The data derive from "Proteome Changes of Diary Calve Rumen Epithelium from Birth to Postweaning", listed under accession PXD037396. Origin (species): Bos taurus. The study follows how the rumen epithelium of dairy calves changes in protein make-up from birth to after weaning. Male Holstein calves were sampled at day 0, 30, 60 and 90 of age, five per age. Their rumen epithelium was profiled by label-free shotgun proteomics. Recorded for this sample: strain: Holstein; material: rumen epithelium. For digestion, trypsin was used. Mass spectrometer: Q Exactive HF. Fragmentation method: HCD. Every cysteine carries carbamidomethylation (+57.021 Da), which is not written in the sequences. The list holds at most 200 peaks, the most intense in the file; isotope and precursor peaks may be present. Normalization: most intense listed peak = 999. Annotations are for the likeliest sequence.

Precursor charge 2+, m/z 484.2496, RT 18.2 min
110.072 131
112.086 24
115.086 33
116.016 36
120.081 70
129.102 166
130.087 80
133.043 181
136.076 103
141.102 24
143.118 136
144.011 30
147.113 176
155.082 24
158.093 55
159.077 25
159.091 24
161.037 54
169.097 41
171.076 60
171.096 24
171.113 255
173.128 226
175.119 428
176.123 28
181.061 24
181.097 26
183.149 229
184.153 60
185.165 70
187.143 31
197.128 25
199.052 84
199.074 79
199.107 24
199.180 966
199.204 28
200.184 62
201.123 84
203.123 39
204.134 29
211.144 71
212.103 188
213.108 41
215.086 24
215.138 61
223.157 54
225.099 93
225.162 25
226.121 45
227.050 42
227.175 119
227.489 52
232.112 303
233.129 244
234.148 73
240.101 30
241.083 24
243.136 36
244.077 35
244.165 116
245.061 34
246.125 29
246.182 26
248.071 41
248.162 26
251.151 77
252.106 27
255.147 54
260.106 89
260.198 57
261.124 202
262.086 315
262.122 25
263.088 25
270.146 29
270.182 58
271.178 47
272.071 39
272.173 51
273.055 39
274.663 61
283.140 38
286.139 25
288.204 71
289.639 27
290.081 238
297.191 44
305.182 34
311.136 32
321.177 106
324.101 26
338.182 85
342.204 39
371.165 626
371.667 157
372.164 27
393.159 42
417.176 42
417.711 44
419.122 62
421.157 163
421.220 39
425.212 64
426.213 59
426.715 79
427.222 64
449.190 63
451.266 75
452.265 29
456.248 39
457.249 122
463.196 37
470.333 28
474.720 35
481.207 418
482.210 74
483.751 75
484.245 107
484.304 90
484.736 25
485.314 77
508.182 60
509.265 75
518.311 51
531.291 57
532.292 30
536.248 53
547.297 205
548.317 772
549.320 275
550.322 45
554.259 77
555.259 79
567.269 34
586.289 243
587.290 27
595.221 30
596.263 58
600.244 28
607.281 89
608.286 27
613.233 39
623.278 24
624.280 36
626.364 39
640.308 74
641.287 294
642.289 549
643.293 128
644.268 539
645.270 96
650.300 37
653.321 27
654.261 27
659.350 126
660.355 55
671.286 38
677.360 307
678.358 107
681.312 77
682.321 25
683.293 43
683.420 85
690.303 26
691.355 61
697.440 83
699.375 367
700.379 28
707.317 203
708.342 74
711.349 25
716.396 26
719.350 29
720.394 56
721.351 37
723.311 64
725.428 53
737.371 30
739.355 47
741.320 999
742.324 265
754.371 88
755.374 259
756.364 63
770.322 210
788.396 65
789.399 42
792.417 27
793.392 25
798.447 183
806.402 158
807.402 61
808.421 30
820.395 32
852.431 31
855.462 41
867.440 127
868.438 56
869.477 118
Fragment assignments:
| m/z | ion |
|---|---|
| 147.113 | y1 +K |
| 234.148 | y2 +S |
| 321.177 | y3 +S |
| 481.207 | y4 +C |
| 644.268 | y5 +Y |
| 741.320 | y6 +P |
| 371.165 | y6(2+) |
| 227.175 | b2 +LI |
| 129.102 | y1-H2O |
| 130.087 | y1-NH3 |
| 463.196 | y4-H2O |
| 723.311 | y6-H2O |
| 199.180 | a2 |
| 421.157 | int PYC |
| 508.182 | int PYCS |
| 595.221 | int PYCSS |
| 133.043 | imm(C(cam)) |
| 136.076 | imm(Y) |
| 200.184 | a2 isotope |
| 371.667 | y6(2+) isotope |
| 482.210 | y4 isotope |
| 645.270 | y5 isotope |
| 742.324 | y6 isotope |
Best hit: LIPYCSSK
Confidence in the match: near certain, 99%
PTMs: only the fixed ones | Precursor mass error: +0.2 ppm | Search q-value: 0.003 | Protein match: 17beta-estradiol 17-dehydrogenase (HSD17B13, Q29RS1) | Protein positions: 182-189 | Neutral mass: 966.485 Da